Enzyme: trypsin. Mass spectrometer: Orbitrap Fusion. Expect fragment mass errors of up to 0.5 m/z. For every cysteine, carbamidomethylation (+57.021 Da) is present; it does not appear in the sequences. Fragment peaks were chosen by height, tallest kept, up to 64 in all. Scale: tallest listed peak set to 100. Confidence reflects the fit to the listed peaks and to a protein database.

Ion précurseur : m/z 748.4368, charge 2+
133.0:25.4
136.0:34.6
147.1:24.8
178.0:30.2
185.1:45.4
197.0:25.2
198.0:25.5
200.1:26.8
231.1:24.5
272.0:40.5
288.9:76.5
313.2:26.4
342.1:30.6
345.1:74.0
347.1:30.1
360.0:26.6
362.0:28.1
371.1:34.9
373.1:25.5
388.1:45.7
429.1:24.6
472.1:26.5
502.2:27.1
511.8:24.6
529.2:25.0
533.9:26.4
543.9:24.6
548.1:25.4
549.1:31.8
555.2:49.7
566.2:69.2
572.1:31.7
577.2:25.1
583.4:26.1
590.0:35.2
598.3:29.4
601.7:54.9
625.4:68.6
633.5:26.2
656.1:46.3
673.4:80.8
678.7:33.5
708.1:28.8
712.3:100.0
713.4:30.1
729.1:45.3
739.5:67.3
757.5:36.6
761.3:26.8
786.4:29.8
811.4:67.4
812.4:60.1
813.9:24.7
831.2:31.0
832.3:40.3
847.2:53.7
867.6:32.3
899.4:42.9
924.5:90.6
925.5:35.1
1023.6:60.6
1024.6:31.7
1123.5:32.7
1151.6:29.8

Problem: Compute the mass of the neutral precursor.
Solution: By the relation M = (m/z − 1.00728) × 2, M is 1494.859 Da.

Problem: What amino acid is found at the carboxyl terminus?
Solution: Lysine, symbol K.

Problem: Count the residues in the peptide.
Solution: Residues: 14.

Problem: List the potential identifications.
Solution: {"LACQVLVNGPVVVK": "confident, 99%"}

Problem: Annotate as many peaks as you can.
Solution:
mz,ion
147.1,y1
185.1,b2
345.1,b3 or y3
555.2,b5-NH3
572.1,b5
598.3,y6
712.3,y7
713.4,y7 isotope
739.5,p-H2O²⁺
811.4,y8
924.5,y9
925.5,y9 isotope
1023.6,y10
1024.6,y10 isotope
1151.6,y11

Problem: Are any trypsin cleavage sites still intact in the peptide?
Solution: None.